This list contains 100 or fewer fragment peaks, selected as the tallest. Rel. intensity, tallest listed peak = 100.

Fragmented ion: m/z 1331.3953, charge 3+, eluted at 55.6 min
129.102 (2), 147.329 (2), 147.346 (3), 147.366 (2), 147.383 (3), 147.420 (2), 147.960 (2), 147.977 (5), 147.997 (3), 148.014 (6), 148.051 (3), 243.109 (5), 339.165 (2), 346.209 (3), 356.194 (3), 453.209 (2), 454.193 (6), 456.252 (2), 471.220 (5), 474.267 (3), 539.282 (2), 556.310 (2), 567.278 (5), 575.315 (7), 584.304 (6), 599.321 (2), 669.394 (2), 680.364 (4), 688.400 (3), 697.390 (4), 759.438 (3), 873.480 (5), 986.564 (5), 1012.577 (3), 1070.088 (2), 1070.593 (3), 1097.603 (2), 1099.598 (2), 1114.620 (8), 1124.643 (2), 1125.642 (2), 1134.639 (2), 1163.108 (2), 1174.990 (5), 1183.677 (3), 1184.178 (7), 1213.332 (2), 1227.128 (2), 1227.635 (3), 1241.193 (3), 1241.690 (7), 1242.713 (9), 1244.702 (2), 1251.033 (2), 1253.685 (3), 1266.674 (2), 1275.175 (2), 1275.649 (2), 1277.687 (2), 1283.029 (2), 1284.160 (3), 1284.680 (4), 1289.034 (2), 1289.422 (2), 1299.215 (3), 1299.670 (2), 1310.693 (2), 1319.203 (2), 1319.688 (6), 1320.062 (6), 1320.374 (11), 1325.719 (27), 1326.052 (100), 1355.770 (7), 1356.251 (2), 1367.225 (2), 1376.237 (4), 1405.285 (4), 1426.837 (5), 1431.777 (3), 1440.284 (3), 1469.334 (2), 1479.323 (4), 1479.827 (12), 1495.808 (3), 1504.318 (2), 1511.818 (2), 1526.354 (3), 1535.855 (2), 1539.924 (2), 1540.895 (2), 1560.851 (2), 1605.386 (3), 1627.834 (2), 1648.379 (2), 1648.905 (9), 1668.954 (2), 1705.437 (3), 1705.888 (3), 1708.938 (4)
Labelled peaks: y3+ +QAK 346.209; y4+ +Q 474.267; y5+ +T 575.315; y6+ +L 688.400; y7+ +A 759.438; y8+ +N 873.480; y9+ +L 986.564; y10+ +Q 1114.620; y11+ +K 1242.713; y13+ +AI 1426.837; y14+ +I 1539.924; y15+ +E 1668.954; y19++ 1012.577; y20++ +D 1070.088; y22++ +VK 1183.677; y23++ +D 1241.193; y31++ 1648.379; b2+ +QN 243.109; b3+ +I 356.194; b4+ +D 471.220; b5+ +L 584.304; b6+ +I 697.390; b14+ 1511.818; b23++ 1227.128; b25++ +IA 1319.203; y1-H2O+ 129.102; y10-NH3+ 1097.603; y12-H2O++ 669.394; b3-NH3+ 339.165; b4-H2O+ 453.209; b4-NH3+ 454.193; b5-NH3+ 567.278; b6-NH3+ 680.364; b12-NH3+ 1266.674; b25-NH3++ 1310.693; b26-NH3++ 1367.225; a5+ 556.310; parent-NH3+++ 1325.719; y20++ 13C 1070.593; y22++ 13C 1184.178; b23++ 13C 1227.635; y23++ 13C 1241.690; parent-NH3+++ 13C 1326.052
Suggested sequence: QNIDLISSANKVLDDVKDNAAVEIAIKQLNALTQQAK (very strong)
Monoisotopic mass: 3991.1590 Da; Precursor error: +1.3 ppm; Share of listed intensity explained: 60%; Cleavages seen: 22 of 36; From protein: Uncharacterized protein (Amuc_1213, B2URF3); Observed mass: 3991.164 Da; Residues the ladder does not order: Q1-N2, S7-D14, V16-K17, N19-V22, Q35-K37

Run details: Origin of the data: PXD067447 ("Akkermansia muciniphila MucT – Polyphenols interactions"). The origin of the sample is Akkermansia muciniphila ATCC BAA-835. Sample conditions: strain: MucT (ATCC BAA-835); material: cells; medium: basal medium; treatment: vehicle control; time: 12 h. Protease: trypsin. Peptides were fragmented with HCD and the spectra were recorded on Orbitrap Exploris 480.